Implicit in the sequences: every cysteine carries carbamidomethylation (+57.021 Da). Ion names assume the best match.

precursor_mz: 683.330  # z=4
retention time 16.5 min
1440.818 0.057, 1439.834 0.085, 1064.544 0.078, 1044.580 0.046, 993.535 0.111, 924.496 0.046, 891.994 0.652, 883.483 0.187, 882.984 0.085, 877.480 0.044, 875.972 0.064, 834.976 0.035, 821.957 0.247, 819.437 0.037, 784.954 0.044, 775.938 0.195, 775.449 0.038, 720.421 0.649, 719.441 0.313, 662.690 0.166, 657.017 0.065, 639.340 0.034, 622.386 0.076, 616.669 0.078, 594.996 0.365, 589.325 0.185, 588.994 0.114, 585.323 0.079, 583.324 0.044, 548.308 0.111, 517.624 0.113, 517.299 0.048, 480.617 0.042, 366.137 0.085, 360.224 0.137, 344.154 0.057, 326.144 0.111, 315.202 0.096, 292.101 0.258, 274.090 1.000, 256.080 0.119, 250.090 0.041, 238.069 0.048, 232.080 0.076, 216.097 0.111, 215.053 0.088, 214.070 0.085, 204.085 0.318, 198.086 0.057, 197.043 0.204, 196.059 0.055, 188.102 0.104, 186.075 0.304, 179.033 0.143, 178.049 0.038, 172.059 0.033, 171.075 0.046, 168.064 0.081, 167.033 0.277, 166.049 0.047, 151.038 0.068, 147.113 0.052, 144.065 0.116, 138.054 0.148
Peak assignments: 147.11 y1, 315.20 y3, 622.39 y6, 719.44 y7, 360.22 y7++, 1044.58 y10, 1439.83 y14, 720.42 y14++, 480.62 y14+++, 834.98 y16++, 216.10 b2, 344.15 b3, 1064.54 b10, 775.45 y15-H2O++, 775.94 y15-NH3++, 198.09 b2-H2O, 326.14 b3-H2O, 188.10 a2, 138.05 oxonium HexNAc fragment, 144.07 oxonium HexNAc fragment, 168.06 oxonium HexNAc-2H2O, 186.08 oxonium HexNAc-H2O, 204.09 oxonium HexNAc, 274.09 oxonium NeuAc-H2O, 292.10 oxonium NeuAc, 366.14 oxonium HexHexNAc, 595.00 Y0+++, 662.69 Y1+++, 891.99 Y0++, 993.54 Y1++
Hits:
* NTQPVAKSTHPPPLPAK, carrying O-linked sugar of composition HexNAc1Hex1NeuAc2 (+947.323 Da) at an undetermined site, high, 90%

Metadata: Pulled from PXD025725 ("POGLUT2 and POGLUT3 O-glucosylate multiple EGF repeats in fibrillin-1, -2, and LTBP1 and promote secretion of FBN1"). Sample organism: Homo sapiens. Sample details: strain: HEK293T; material: recombinant protein purified from conditioned medium; genotype: wild type; protein: LTBP1. Proteins were proteolysed with trypsin. Note that the data were acquired on Q Exactive with HCD fragmentation.